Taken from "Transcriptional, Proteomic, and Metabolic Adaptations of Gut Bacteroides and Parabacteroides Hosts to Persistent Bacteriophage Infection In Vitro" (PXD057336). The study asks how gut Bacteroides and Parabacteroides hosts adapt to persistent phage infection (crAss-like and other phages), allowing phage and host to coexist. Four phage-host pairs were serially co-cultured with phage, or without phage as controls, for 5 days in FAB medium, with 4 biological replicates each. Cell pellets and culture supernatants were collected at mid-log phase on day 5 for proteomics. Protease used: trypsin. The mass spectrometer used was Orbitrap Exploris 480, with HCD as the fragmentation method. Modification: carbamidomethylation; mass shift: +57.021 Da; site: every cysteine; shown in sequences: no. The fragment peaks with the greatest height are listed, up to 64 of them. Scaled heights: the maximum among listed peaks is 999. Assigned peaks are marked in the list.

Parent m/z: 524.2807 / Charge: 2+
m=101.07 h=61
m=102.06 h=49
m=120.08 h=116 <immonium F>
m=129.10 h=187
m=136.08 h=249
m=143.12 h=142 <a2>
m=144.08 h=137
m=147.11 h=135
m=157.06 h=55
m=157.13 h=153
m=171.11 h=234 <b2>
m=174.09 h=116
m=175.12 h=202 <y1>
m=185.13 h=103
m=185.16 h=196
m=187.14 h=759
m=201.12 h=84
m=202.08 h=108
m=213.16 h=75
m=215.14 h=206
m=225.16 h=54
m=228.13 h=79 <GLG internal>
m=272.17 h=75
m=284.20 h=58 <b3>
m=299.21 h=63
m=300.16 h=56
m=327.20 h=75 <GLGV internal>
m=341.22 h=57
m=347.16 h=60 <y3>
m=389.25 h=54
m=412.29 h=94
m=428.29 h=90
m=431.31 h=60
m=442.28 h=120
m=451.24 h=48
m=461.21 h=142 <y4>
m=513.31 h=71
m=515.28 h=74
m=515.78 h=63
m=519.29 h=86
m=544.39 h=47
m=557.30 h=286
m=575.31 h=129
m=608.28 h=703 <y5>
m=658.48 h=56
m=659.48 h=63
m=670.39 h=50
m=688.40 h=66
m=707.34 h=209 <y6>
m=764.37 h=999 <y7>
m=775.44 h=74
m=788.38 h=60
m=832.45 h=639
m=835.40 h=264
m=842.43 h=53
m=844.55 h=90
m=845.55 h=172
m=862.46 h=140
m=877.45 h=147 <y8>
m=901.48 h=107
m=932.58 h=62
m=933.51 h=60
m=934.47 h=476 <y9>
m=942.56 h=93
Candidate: LGLGVFNGDR
Match probability: 99%
Also possible: n/a
Modified residues: none
Formula: C46H74N14O14
Calculated mass: 1046.5509 Da
Mass error: -3.9 ppm
Intensity explained: 37%
Protein: Glutaminase (glsA, A0A412XUB3)
Protein positions: 307-316
Observed mass: 1046.547 Da
Residues whose order the peaks leave open: G8-D9